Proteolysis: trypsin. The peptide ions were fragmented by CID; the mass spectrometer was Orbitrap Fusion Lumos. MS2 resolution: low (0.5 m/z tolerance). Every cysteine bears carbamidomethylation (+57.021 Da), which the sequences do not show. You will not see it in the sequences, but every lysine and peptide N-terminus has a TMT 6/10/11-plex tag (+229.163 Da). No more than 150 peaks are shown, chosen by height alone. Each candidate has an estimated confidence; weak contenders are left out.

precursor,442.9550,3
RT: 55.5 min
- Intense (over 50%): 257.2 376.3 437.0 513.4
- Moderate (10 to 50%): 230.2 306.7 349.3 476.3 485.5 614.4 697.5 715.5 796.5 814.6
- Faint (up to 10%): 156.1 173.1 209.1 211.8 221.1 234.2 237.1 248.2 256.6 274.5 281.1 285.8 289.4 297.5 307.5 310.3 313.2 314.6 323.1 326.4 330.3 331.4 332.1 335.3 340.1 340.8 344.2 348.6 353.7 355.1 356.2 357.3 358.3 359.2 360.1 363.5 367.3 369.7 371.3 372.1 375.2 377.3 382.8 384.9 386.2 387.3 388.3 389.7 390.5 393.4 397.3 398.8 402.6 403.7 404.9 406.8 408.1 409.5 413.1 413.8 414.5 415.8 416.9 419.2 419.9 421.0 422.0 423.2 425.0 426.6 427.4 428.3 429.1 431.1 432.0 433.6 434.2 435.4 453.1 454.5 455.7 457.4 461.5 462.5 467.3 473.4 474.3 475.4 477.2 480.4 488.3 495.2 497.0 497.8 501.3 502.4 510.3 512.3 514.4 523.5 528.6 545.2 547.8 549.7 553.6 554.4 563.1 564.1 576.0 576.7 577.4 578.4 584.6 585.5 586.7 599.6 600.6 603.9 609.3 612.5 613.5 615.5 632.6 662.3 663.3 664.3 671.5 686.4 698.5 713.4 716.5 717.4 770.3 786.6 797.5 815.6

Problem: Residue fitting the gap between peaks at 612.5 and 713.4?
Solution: A residue mass of 101.0, that of threonine (T), matches the observed gap of 100.9.

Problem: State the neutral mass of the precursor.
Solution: By the relation M = (m/z − 1.00728) × 3, M is 1325.843 Da.

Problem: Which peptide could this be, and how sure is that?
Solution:
#1 ASLLTVHK, probability 0.99

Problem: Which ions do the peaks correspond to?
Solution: {"257.2": "y2(2+)", "306.7": "y3(2+)", "349.3": "b5-18(2+)", "357.3": "y4(2+)", "376.3": "y1", "377.3": "y1 isotope", "398.8": "b6-18(2+)", "437.0": "precursor-18(3+)", "476.3": "b7(2+)", "501.3": "b3", "502.4": "b3 isotope", "513.4": "y2", "514.4": "y2 isotope", "612.5": "y3", "613.5": "y3 isotope", "614.4": "b4", "615.5": "b4 isotope", "697.5": "b5-18", "698.5": "b5-18 isotope", "713.4": "y4", "715.5": "b5", "716.5": "b5 isotope", "796.5": "b6-18", "797.5": "b6-18 isotope", "814.6": "b6", "815.6": "b6 isotope"}